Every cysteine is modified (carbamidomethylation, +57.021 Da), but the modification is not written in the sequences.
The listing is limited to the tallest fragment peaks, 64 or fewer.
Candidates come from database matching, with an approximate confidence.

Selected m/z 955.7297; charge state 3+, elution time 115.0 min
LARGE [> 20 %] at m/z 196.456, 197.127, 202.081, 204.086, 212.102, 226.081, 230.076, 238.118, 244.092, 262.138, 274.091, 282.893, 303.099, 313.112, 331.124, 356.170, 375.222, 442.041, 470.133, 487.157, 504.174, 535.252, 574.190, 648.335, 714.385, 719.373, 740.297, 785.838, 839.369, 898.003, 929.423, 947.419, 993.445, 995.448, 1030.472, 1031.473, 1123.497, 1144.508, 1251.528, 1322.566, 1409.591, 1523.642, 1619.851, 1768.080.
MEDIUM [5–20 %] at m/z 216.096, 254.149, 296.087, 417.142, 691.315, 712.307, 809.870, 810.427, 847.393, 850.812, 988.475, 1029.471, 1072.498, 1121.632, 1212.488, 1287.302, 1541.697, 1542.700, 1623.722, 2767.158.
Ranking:
#1 [Acetyl]-MENSPNCDPGVVNSAEENCAICLDK [near certain]
Modified residues: acetylation on the N-terminus | Formula: C113H181N33O46S4 | Error: -1.7 ppm | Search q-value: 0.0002 | Organism: Sparus aurata | Precursor neutral mass: 2864.167 Da | Order not fixed by the main ion series: M1-E2, P5-V12, N18-C19, D24-K25
Assignments:
* 262.138 = y2+
* 375.222 = y3+
* 535.252 = y4+
* 648.335 = y5+
* 719.373 = y6+
* 993.445 = y8+
* 1251.528 = y10+
* 1322.566 = y11+
* 1409.591 = y12+
* 1523.642 = y13+
* 303.099 = b2+
* 417.142 = b3+
* 504.174 = b4+
* 929.423 = y17-H2O++
* 254.149 = internal-PGV
* 313.112 = internal-ENS-H2O
* 331.124 = internal-ENS
* 487.157 = internal-PNCD

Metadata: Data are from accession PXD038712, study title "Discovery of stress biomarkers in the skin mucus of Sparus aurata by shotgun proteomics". Derived from Sparus aurata. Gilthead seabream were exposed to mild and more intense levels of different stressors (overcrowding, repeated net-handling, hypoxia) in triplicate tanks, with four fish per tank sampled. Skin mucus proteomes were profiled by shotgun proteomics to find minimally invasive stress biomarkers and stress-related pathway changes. The sample: material: skin mucus; treatment: hypoxia. The peptides result from digestion with trypsin. Mass spectrometer used: Q Exactive.